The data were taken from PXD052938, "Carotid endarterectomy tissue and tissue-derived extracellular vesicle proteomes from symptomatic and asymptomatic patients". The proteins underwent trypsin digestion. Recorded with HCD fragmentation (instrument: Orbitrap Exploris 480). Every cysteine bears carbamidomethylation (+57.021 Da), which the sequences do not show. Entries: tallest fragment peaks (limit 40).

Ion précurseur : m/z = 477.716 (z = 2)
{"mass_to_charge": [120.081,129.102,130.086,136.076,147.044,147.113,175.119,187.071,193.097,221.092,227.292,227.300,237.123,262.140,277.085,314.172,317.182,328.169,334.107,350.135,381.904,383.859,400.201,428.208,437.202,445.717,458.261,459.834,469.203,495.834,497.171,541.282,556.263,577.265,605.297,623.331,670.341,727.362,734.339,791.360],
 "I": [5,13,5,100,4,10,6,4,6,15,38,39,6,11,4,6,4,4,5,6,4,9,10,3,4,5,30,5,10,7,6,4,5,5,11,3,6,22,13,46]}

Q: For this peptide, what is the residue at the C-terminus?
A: K (lysine).

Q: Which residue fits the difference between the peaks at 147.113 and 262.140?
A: Difference 115.027, in line with aspartate (D) (residue mass 115.027).

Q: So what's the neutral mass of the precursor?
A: A neutral mass of 953.417 Da follows from (m/z − 1.00728) × 2.

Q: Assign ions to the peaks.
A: y1-H2O = 129.102, y1-NH3 = 130.086, immonium Y = 136.076, y1 = 147.113, GE internal = 187.071, a2 = 193.097, b2 = 221.092, y2 = 262.140, EM(+15.99) internal = 277.085, GEM(+15.99) internal = 334.107, b3 = 350.135, parent-CH4SO^2+ = 445.717, y4 = 458.261, parent-NH3^2+ = 469.203, b4 = 497.171, y5 = 605.297, y6-CH4SO = 670.341, y7-CH4SO = 727.362, y6 = 734.339, y7 = 791.360

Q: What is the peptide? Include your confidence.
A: YGEM(+15.99)PVDK
Confidence: very strong

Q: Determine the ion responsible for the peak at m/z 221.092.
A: For m/z 221.092, the assignment is b2: the first 2 residues (YG), charge 1+.

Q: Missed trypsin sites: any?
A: Zero missed sites.

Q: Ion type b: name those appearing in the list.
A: b2, b3 and b4.

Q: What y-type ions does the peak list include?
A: y1, y2, y4, y5, y6 and y7.